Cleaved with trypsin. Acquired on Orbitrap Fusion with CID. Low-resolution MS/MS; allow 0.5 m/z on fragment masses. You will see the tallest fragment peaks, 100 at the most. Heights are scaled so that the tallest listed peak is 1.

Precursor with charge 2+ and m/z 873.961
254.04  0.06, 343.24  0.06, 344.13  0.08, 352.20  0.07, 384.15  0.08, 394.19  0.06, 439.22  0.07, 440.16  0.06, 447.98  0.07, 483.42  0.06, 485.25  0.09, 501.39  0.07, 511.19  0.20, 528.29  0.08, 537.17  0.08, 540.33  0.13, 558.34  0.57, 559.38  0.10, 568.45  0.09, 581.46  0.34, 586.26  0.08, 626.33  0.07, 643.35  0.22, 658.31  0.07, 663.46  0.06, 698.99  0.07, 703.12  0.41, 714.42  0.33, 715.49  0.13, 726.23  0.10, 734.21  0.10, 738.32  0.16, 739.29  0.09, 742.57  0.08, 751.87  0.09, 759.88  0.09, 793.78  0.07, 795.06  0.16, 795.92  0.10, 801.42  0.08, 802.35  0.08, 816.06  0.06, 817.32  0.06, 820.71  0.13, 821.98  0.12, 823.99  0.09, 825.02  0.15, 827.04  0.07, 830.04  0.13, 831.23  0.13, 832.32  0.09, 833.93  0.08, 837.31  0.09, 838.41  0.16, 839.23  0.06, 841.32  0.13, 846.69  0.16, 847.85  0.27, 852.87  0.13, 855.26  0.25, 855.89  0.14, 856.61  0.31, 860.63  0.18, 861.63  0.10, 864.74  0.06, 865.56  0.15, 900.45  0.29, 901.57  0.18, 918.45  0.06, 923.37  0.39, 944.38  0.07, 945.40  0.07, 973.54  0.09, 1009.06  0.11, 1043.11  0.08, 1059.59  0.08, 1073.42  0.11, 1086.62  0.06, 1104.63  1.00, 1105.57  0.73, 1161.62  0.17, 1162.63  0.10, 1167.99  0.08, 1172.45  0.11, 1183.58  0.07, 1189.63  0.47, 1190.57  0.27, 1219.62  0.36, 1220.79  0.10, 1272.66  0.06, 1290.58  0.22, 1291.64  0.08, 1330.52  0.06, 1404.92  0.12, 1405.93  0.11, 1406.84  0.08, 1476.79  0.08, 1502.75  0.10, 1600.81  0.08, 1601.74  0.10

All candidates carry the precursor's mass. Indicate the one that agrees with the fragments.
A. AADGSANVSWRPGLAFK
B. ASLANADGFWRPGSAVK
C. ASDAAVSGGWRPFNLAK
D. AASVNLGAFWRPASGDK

B, which is ASLANADGFWRPGSAVK.

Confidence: 99%
Fragment annotation: 254.04 b3-H2O+; 343.24 b4+; 439.22 b5-H2O+; 511.19 b6-NH3+; 528.29 b6+; 540.33 y6-H2O+; 558.34 y6+; 559.38 y6+ M+1; 626.33 b7-NH3+; 643.35 b7+; 703.12 y13++; 714.42 y7+; 715.49 y7+ M+1; 738.32 y14++; 795.06 y15++; 838.41 y16++; 900.45 y8+; 901.57 y8+ M+1; 1086.62 y10-H2O+; 1104.63 y10+; 1105.57 y10+ M+1; 1161.62 a11+; 1189.63 b11+; 1190.57 b11+ M+1; 1219.62 y11+; 1220.79 y11+ M+1; 1272.66 y12-H2O+; 1290.58 y12+; 1291.64 y12+ M+1; 1600.81 b16+; 1601.74 b16+ M+1